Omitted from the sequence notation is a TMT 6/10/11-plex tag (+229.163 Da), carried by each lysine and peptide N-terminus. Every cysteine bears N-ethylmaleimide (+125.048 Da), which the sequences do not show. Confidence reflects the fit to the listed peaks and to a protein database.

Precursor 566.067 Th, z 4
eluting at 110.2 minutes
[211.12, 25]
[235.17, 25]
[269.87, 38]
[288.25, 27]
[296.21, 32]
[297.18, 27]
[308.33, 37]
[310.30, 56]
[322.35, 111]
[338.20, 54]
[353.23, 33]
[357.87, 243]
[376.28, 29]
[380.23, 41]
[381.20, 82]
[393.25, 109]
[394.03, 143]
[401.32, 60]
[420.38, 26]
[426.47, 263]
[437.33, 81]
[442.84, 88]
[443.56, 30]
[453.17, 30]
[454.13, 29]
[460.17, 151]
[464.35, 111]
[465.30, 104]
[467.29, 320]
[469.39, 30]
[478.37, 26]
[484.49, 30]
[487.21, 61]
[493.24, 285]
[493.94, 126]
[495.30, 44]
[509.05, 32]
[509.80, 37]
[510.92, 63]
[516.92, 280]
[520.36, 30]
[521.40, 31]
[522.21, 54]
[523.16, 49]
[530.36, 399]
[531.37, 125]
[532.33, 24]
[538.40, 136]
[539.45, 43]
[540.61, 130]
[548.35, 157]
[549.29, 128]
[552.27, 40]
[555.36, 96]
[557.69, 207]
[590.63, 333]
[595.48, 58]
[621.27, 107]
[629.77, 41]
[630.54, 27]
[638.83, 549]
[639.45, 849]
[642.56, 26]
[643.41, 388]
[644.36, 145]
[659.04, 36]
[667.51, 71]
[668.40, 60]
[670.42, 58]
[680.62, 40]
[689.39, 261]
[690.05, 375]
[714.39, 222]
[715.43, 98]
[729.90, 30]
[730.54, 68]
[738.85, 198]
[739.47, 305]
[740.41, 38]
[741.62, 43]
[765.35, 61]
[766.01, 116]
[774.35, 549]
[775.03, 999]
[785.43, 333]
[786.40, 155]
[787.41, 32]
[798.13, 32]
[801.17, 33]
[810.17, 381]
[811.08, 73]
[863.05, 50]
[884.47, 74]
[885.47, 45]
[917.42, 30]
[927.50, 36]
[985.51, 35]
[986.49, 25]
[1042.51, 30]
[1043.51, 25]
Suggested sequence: WNLAAVTPHDFIEHILR
Probability: 99%
Bond coverage: 13 of 16
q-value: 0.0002
From protein: G1/S-specific cyclin-D2 (Ccnd2, P30280)
Protein positions: 148-164
What each peak is: y2 = 288.25 | b3 2+ = 322.35 | b4 2+ = 357.87 | y9 3+ = 394.03 | y3 = 401.32 | y10 3+ = 426.47 | y11 3+ = 460.17 | y7 2+ = 464.35 | y12 3+ or b7 2+ = 493.24 | y13 3+ = 516.92 | b2 = 530.36 | b2 M+1 = 531.37 | y4 = 538.40 | y4 M+1 = 539.45 | y14 3+ = 540.61 | y9 2+ = 590.63 | b14 3+ = 621.27 | y10 2+ = 638.83 | b3 = 643.41 | b3 M+1 = 644.36 | y5 = 667.51 | y11 2+ = 689.39 | b4 = 714.39 | b4 M+1 = 715.43 | y12 2+ = 738.85 | y13 2+ = 774.35 | b5 = 785.43 | b5 M+1 = 786.40 | y14 2+ = 810.17 | b6 = 884.47 | b6 M+1 = 885.47 | y7 = 927.50 | b7 = 985.51 | b7 M+1 = 986.49 | y8 = 1042.51

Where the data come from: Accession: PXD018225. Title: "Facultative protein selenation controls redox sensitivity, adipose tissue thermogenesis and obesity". Organism of origin: Mus musculus. For digestion, trypsin was used. Which instrument and fragmentation? LTQ Orbitrap Velos and CID. MS2 resolution: low (0.5 m/z tolerance).